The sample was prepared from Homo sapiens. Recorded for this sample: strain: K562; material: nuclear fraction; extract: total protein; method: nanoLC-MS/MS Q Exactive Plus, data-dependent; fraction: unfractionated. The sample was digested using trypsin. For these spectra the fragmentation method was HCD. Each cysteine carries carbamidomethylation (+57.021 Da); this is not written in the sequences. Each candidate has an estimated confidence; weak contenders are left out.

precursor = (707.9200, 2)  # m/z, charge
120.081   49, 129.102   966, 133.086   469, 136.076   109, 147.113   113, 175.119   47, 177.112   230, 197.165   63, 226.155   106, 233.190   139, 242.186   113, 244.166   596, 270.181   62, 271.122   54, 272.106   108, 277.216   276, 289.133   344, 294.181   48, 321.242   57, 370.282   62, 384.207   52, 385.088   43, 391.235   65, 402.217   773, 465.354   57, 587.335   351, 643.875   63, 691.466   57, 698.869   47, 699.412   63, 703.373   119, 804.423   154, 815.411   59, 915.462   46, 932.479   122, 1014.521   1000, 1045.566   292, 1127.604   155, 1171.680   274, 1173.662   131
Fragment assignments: 147.11 = y1 +K | 244.17 = y2 +P | 391.24 = y3 +F | 703.37 = y6 +PNT | 804.42 = y7 +T | 932.48 = y8 +Q | 1045.57 = y9 +L | 1173.66 = y10 +K | 587.34 = y10^2 | 643.88 = y11^2 +I | 242.19 = b2 +KI | 370.28 = b3 +K | 1171.68 = b10 | 129.10 = y1-H2O | 226.16 = y2-H2O | 915.46 = y8-NH3 | 465.35 = b4-H2O | 699.41 = prec-NH3^2 | 120.08 = imm F
Shortlist: {"KIKLQTPNTFPK": "90%"}
Modifications: none
Monoisotopic mass: 1413.8344 Da
Bond coverage: 9 of 11
Organism: Homo sapiens
Observed mass: 1413.825 Da
Order taken from the database: P7-T9